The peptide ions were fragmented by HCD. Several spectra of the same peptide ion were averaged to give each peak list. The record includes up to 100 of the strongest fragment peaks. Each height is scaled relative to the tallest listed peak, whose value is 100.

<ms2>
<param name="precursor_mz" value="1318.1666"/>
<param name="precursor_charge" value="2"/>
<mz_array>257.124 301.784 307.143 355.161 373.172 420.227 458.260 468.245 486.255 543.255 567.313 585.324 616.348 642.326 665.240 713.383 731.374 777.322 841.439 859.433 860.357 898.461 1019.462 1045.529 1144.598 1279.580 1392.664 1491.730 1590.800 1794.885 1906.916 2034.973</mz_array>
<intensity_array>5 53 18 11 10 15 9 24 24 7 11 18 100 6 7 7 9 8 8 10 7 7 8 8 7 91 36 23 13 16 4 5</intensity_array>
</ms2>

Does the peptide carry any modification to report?
Yes, report carbamidomethylation on C16 and carbamidomethylation on C23.

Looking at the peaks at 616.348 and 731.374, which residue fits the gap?
Delta = 115.026; match: aspartate (D) (residue mass 115.027).

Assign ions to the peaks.
y2 at 307.14; y3 at 420.23; y5 at 616.35; y6 at 731.37; y8 at 859.43; y9 at 1019.46; y11 at 1279.58; y12 at 1392.66; y13 at 1491.73; y14 at 1590.80; y16 at 1794.89; b4 at 373.17; b5 at 486.26; b6 at 585.32; b7 at 713.38; b8 at 841.44; b9 at 898.46; b10 at 1045.53; b11 at 1144.60; b4-H2O at 355.16; b5-H2O at 468.25; b6-H2O at 567.31; a5 at 458.26; int. QQ at 257.12

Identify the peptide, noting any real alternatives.
AAETLVQQGFVVLPYC(cam)GADPVLC(cam)K - 99%